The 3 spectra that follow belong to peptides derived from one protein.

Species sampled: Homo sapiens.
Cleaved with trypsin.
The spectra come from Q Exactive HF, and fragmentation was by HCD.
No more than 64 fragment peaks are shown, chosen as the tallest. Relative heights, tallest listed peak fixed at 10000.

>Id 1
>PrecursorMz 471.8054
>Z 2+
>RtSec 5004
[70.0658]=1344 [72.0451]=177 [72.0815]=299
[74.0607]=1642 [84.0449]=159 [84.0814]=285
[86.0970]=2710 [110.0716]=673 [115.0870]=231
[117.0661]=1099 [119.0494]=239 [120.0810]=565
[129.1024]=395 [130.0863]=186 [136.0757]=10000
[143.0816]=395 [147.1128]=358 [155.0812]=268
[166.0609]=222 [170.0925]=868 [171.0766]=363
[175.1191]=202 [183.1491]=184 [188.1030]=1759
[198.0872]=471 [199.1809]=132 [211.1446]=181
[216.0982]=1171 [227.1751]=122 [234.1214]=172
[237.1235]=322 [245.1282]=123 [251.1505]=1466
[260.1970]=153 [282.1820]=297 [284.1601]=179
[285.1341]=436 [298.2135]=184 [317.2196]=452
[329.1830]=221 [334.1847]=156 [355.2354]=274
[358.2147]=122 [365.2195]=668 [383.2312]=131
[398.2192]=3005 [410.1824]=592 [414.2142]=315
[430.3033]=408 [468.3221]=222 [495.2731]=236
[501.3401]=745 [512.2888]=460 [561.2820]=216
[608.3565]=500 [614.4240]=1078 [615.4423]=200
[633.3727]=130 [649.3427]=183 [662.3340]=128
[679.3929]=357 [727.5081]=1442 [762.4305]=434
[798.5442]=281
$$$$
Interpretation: (+57.02)-SALLALGLK [good, 85%] / anything else [speculative, 15%]
Labelled peaks: y1 at 147.11, y2 at 260.20, y3 at 317.22, y4 at 430.30, y5 at 501.34, y6 at 614.42, y7 at 727.51, y8 at 798.54, b2 at 216.10, b3 at 329.18, y1-H2O at 129.10, y1-NH3 at 130.09, b2-H2O at 198.09, a1 at 117.07, a2 at 188.10, ALL internal at 298.21, LALG internal at 355.24, Imm-K-NH3 at 84.08, Imm-L/I at 86.10

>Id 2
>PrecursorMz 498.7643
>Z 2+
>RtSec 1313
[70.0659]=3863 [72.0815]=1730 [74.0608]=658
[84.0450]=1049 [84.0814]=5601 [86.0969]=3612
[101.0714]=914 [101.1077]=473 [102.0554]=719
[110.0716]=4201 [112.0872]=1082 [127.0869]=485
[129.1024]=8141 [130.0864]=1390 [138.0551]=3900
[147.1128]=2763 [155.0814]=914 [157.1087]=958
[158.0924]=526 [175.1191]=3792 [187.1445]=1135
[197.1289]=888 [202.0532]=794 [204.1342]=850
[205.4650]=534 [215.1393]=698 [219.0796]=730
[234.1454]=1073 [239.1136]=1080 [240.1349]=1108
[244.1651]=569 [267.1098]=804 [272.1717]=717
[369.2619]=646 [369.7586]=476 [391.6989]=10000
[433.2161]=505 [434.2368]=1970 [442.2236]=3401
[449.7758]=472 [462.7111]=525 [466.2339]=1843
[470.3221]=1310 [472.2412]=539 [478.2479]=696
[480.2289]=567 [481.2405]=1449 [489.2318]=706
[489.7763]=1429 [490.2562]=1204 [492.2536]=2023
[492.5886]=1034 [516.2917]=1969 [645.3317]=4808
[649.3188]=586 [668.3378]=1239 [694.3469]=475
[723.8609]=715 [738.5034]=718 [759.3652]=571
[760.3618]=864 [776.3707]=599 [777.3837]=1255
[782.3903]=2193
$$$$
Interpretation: LTHENVQR [firm, 99%]
Labelled peaks: y1 at 175.12, y4 at 516.29, y5 at 645.33, y6 at 782.39, y6++ at 391.70, y7++ at 442.22, b2 at 215.14, b4 at 481.24, b6 at 694.35, y1-H2O at 157.11, y1-NH3 at 158.09, y7-H2O++ at 433.22, b2-H2O at 197.13, a2 at 187.14, precursor-NH3++ at 490.26, TH internal at 239.11, HE internal at 267.11, Imm-V at 72.08, Imm-T at 74.06, Imm-E-H2O at 84.05, Imm-L/I at 86.10, Imm-Q at 101.07, Imm-E at 102.06, Imm-H at 110.07, Imm-R-NH3 at 112.09

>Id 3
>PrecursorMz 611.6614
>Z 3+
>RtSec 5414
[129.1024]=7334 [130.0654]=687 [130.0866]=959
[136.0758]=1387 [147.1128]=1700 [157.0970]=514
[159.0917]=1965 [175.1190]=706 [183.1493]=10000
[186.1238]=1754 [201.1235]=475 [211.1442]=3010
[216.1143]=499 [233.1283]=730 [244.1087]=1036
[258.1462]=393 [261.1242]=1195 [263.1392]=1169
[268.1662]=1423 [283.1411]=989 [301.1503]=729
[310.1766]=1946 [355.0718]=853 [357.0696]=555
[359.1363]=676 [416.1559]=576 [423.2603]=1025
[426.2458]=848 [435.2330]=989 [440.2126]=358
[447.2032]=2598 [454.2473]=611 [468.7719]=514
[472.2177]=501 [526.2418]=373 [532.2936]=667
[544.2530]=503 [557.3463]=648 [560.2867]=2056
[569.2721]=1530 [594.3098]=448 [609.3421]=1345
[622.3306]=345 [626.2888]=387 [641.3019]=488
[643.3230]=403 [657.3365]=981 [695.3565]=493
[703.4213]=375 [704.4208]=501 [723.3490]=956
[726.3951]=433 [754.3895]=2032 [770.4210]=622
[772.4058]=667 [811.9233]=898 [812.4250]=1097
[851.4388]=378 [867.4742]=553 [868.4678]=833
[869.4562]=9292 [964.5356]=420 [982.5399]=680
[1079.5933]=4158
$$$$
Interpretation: PLGWDGKPIPYWLYK [firm, 99%]
Labelled peaks: y1 at 147.11, y2 at 310.18, y3 at 423.26, y4 at 609.34, y5 at 772.41, y6 at 869.46, y6++ at 435.23, y7 at 982.54, y8 at 1079.59, y13++ at 811.92, y14++ at 868.47, b2 at 211.14, b3 at 268.17, b4 at 454.25, b5 at 569.27, b6 at 626.29, b7 at 754.39, b8 at 851.44, b9 at 964.54, y1-H2O at 129.10, y1-NH3 at 130.09, a2 at 183.15, a7 at 726.40, GK internal at 186.12, GW-CO internal at 216.11, PY-CO internal at 233.13, GW internal at 244.11, PY internal at 261.12, DGK internal at 301.15, GWD internal at 359.14, GWDG internal at 416.16, PYW internal at 447.20, LGWD internal at 472.22, IPYW internal at 560.29, PIPYW internal at 657.34, PYWLY internal at 723.35, PIPYWL internal at 770.42, Imm-Y at 136.08, Imm-W at 159.09, y13++ M+1 at 812.43

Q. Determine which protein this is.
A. Splicing factor 3A subunit 3 (SF3A3, Q12874).

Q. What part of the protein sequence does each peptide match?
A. SALLALGLK (265-273), LTHENVQR (340-347), PLGWDGKPIPYWLYK (384-398).

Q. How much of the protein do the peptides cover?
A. Covered: 32 of 501 residues = 6%.